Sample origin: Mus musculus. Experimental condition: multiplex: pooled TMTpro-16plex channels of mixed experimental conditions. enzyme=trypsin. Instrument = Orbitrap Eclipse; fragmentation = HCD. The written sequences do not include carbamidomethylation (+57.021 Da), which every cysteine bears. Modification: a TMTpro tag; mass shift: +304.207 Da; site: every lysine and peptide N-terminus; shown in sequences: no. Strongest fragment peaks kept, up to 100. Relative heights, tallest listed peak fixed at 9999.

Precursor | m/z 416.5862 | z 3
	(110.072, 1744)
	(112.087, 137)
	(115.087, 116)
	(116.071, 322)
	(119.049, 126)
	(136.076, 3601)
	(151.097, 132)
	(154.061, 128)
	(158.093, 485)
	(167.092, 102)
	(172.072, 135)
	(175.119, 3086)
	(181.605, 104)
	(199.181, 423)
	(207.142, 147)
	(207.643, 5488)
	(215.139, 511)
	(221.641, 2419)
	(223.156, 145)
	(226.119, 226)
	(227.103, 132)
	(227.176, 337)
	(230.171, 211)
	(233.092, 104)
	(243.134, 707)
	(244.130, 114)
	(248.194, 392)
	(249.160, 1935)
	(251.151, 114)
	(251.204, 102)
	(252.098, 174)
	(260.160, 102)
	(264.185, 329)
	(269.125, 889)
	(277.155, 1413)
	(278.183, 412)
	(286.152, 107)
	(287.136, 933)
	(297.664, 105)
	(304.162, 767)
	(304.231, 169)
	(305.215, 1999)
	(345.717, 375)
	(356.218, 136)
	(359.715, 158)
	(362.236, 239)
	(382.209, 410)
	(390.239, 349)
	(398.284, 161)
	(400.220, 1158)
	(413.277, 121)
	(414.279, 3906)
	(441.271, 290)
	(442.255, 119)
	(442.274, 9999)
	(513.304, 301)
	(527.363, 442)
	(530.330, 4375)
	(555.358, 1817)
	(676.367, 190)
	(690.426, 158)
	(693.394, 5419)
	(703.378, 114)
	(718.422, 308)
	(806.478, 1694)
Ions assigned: 175.119 y1 +R, 304.162 y2 +E, 530.330 y4 +IL, 693.394 y5 +Y, 806.478 y6 +L, 442.274 b1 +H, 221.641 b1++, 555.358 b2 +L, 278.183 b2++, 718.422 b3 +Y, 359.715 b3++, 158.093 y1-NH3, 286.152 y2-H2O, 287.136 y2-NH3, 400.220 y3-NH3, 513.304 y4-NH3, 676.367 y5-NH3, 414.279 a1, 527.363 a2, 690.426 a3, 199.181 IL-CO internal, 215.139 LE-CO internal, 227.176 IL internal, 243.134 LE internal, 249.160 LY-CO internal, 277.155 LY internal, 356.218 ILE internal, 390.239 LYI internal, 110.072 H immonium, 112.087 R-NH3 immonium, 136.076 Y immonium, 305.215 tag ion
Interpretation: HLYILER (90%)
Error: +0.7 ppm
Neutral mass: 1246.737 Da
Residues the ladder does not order: none